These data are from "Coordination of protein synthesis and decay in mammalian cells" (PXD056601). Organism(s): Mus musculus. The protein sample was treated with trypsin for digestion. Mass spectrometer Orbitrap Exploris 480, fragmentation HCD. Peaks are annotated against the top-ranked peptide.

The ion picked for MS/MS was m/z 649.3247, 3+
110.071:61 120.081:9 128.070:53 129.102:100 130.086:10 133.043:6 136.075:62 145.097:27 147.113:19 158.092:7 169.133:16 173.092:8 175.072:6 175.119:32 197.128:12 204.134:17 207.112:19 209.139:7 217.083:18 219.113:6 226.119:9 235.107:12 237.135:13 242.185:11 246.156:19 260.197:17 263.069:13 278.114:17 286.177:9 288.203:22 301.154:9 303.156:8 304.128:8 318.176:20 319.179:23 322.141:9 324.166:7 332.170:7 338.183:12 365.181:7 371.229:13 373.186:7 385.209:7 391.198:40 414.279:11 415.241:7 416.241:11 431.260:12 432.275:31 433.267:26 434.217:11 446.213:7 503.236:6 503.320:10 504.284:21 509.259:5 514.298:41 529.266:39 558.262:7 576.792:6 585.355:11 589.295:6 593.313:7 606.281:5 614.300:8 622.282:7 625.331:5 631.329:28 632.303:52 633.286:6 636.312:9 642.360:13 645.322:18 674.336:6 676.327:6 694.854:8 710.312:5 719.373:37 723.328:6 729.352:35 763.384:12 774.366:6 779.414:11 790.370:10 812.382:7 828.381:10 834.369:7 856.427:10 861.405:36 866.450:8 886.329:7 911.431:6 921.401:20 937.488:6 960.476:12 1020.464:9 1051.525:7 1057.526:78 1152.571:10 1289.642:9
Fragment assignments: 175.12 is y1 +R; 288.20 is y2 +L; 514.30 is y4 +PE; 642.36 is y5 +Q; 779.41 is y6 +H; 866.45 is y7 +S; 937.49 is y8 +A; 1051.53 is y9 +N; 1152.57 is y10 +T; 576.79 is y10^2; 1289.64 is y11 +H; 645.32 is y11^2; 694.85 is y12^2 +V; 763.38 is y13^2 +H; 856.43 is y15^2 +SV; 235.11 is b2 +YA; 322.14 is b3 +S; 558.26 is b5 +VH; 158.09 is y1-NH3; 625.33 is y5-NH3; 636.31 is y11-H2O^2; 304.13 is b3-H2O; 207.11 is a2; 324.17 is int(SVH); 338.18 is int(VHT); 110.07 is Imm-H; 136.08 is Imm-Y
Best match: YASVHVHTNASHQPELR
Confidence: 99%
Other possibilities: n/a
Modifications: none | Elemental formula: C84H128N28O26 | Error: -1.6 ppm | Intensity explained: 26% | Cleavages seen: 14 of 16 | Source protein: Protein phosphatase 1F (Ppm1f, Q8CGA0) | Protein positions: 205-221 | Precursor neutral mass: 1944.952 Da | Residues whose order the peaks leave open: Y1-A2, P14-E15